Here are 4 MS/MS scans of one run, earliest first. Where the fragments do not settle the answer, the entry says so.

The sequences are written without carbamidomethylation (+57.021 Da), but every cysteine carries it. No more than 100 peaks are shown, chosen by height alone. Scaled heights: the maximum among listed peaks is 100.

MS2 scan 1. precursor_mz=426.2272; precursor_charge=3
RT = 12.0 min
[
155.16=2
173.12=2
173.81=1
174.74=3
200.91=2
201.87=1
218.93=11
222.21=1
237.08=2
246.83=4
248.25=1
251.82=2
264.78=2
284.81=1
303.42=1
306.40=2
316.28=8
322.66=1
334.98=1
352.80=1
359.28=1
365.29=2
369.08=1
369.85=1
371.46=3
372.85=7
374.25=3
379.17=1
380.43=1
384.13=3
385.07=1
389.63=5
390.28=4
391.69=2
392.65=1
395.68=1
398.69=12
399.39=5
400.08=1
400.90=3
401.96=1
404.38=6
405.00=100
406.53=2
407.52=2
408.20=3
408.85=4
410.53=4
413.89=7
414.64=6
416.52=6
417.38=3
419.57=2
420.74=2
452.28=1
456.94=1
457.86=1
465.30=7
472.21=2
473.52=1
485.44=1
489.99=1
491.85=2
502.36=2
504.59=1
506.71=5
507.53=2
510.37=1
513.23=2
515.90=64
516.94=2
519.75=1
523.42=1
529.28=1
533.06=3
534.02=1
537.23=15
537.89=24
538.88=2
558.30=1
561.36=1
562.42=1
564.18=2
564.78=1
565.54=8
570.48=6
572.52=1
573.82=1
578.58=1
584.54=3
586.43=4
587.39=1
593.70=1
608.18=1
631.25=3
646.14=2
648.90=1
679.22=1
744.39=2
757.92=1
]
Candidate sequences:
#1 M[Oxidation]VTNAIEKAQR [secure]
Chemical formula: C52H93N17O18S
Share of listed intensity explained: 26%
Measured neutral mass: 1275.660 Da
Order not fixed by the main ion series: E7-K8, A9-R11
Peak assignments: 515.90 -> y9^2; 218.93 -> a2; 565.54 -> y10^2; 316.28 -> y5^2; 372.85 -> y6^2; 465.30 -> y8^2; 374.25 -> y3; 631.25 -> y5; 408.20 -> y7^2

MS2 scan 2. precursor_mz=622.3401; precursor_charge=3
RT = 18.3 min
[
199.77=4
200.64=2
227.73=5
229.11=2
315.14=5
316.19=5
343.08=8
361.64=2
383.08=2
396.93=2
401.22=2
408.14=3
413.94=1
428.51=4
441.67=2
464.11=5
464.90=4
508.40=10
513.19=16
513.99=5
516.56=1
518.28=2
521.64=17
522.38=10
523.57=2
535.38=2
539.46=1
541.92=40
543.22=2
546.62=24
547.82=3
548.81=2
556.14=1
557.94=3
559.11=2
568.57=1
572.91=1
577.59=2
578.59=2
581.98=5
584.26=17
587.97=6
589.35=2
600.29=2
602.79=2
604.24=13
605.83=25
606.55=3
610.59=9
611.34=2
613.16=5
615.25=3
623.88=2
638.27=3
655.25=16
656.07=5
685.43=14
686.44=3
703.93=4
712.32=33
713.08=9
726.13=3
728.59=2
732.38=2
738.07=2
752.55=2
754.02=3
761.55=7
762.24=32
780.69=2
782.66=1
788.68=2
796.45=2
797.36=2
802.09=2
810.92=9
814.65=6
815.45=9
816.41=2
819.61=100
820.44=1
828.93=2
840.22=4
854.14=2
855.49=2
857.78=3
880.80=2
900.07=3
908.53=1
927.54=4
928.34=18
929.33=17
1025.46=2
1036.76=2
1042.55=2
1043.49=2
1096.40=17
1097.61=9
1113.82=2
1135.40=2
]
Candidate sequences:
#1 NLDVNVKGPGPGRESAVR [secure]
Chemical formula: C78H133N27O26
Share of listed intensity explained: 53%
Measured neutral mass: 1863.998 Da
Order not fixed by the main ion series: N5-V6, G10-R18
Peak assignments: 819.61 -> y16^2; 541.92 -> y11^2; 712.32 -> y14^2; 762.24 -> y15^2; 605.83 -> y12^2; 546.62 -> b11^2 or y16^3; 928.34 -> y9; 584.26 -> y17^3; 513.19 -> y10^2; 655.25 -> b6 or y13^2; 508.40 -> y15^3; 810.92 -> y16-NH3^2 or y16-H2O^2; 343.08 -> b3; 315.14 -> a3; 638.27 -> b6-NH3; 1025.46 -> y10

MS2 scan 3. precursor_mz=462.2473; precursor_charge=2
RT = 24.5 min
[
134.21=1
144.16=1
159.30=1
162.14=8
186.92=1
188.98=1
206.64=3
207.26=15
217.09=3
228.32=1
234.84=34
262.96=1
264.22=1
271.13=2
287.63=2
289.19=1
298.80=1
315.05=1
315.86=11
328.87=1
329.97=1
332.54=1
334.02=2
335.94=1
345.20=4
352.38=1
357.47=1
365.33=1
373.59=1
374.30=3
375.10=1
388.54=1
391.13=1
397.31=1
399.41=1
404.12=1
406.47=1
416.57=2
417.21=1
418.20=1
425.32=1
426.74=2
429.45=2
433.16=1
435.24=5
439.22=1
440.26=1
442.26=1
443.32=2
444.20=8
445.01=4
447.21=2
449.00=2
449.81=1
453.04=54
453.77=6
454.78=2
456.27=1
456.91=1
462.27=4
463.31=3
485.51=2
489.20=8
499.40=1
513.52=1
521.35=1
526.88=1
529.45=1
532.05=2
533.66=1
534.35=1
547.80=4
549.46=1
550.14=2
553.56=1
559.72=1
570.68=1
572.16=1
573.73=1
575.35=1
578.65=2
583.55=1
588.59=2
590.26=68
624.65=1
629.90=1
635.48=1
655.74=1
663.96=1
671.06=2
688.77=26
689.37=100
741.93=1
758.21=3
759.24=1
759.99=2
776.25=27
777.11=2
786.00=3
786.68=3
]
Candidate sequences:
#1 YAVDAEKK [outside chance]
#2 GYITDQVK [outside chance]
Measured neutral mass: 922.480 Da
Peak assignments (best match): 689.37 -> y6; 590.26 -> y5; 453.04 -> prec-H2O^2; 234.84 -> b2; 207.26 -> a2; 315.86 -> b3-H2O; 345.20 -> y6^2; 217.09 -> b2-H2O; 449.00 -> b4

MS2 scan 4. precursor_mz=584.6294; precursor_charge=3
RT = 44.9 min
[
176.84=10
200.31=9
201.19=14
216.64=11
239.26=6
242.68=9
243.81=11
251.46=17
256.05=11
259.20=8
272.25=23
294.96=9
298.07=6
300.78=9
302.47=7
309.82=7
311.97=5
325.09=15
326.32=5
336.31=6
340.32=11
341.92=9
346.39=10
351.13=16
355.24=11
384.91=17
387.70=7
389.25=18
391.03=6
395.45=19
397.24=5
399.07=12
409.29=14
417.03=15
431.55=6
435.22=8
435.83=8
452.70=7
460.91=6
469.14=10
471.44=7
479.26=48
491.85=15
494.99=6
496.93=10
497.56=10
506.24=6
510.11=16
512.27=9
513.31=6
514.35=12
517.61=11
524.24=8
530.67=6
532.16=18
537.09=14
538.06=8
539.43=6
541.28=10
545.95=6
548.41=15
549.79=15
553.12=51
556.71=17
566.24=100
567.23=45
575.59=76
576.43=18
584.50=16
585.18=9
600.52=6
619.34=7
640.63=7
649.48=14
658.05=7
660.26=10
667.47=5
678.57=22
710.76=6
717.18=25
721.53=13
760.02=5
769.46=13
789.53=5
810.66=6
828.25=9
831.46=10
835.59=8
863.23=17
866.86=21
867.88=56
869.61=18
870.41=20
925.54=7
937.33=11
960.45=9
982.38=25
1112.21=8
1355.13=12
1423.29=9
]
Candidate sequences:
#1 VVSVGPDDTLM[Oxidation]TAFQR [uncertain]
Measured neutral mass: 1750.866 Da
Peak assignments: 566.24 -> b11^2; 870.41 -> b9; 549.79 -> y9^2; 769.46 -> y6 or b8; 435.83 -> b9^2; 539.43 -> b6; 789.53 -> b15^2

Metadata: Digest: trypsin. The fragmentation method was CID, and the measurements were made on LTQ Orbitrap. Fragment tolerance: 0.5 m/z.